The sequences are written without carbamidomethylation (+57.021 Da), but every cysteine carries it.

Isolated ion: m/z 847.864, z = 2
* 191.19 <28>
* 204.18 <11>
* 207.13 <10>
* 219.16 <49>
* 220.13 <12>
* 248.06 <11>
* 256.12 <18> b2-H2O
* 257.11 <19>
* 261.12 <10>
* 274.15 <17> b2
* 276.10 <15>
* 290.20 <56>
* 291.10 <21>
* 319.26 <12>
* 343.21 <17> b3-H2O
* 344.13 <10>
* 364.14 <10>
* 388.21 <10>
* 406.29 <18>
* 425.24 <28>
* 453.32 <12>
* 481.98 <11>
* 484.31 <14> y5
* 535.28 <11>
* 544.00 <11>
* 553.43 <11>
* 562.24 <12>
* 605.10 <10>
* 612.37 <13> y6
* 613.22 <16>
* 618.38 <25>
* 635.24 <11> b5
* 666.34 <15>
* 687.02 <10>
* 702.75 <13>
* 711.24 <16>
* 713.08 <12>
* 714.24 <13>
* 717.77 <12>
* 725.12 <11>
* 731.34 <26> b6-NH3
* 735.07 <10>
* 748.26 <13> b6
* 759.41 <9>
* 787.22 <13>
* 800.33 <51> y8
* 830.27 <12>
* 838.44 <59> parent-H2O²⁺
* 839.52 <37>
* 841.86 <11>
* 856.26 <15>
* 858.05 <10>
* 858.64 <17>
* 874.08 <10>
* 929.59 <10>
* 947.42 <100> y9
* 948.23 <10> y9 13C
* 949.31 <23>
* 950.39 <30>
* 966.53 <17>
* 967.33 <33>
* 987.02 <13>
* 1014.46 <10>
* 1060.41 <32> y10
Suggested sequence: WSSCNIFSTQDHAAA
Match confidence: very strong
Close rivals: none
Theoretical neutral mass: 1693.7155 Da
Intensity explained: 31%
Bond coverage: 6 of 14
Measured neutral mass: 1693.713 Da

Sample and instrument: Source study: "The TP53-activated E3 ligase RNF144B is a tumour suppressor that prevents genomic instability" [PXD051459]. Organism: Mus musculus. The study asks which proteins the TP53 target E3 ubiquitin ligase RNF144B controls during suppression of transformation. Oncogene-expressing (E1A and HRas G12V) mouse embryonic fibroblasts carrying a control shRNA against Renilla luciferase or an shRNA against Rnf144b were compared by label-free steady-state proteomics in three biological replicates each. Sample conditions: material: oncogene-expressing (E1A, HRas G12V) mouse embryonic fibroblasts; genotype: control shRNA (Renilla); medium: DMEM with 10% FBS. The protease here was trypsin. Acquired on Orbitrap Eclipse with HCD. MS2 resolution: low (0.5 m/z tolerance).